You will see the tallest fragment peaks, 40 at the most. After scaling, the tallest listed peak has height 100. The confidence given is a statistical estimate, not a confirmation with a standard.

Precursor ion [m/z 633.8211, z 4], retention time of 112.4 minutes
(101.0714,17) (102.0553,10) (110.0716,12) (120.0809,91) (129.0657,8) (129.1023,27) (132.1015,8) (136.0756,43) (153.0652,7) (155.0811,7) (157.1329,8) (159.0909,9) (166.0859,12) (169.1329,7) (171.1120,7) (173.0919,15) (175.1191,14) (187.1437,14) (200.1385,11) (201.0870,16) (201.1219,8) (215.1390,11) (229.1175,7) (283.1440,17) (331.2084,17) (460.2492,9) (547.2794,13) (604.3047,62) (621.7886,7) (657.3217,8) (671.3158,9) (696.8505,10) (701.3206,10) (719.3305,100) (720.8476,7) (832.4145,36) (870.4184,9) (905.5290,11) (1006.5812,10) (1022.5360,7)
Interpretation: AEQGSGPVSGEKDVVFLIDGSEGVR, 90%
Elemental formula: C108H174N30O40; Precursor mass error: +1.9 ppm; Protein: Collagen alpha-3(VI) chain (Col6a3, E9PWQ3); Residues: 1014-1038; Taxon: Mus musculus; Residues whose order the peaks leave open: A1-E2, Q3-D13, F16-L17, G23-V24
Labelled peaks: {"101.0714": "imm Q", "102.0553": "imm E", "120.0809": "imm F", "155.0811": "int GP", "173.0919": "a2", "175.1191": "y1", "201.0870": "b2", "201.1219": "int ID-CO", "229.1175": "int ID", "331.2084": "y3", "460.2492": "y4", "547.2794": "y5", "604.3047": "y6", "621.7886": "b13^2", "671.3158": "b14^2", "701.3206": "y7-H2O", "719.3305": "y7", "720.8476": "b15^2", "832.4145": "y8"}

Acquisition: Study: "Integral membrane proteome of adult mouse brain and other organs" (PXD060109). Sample organism: Mus musculus. Conditions of this sample: genotype: wild type; material: bladder; extract: integral membrane fraction (carbonate-extracted); time: adult. Digestion was done with trypsin.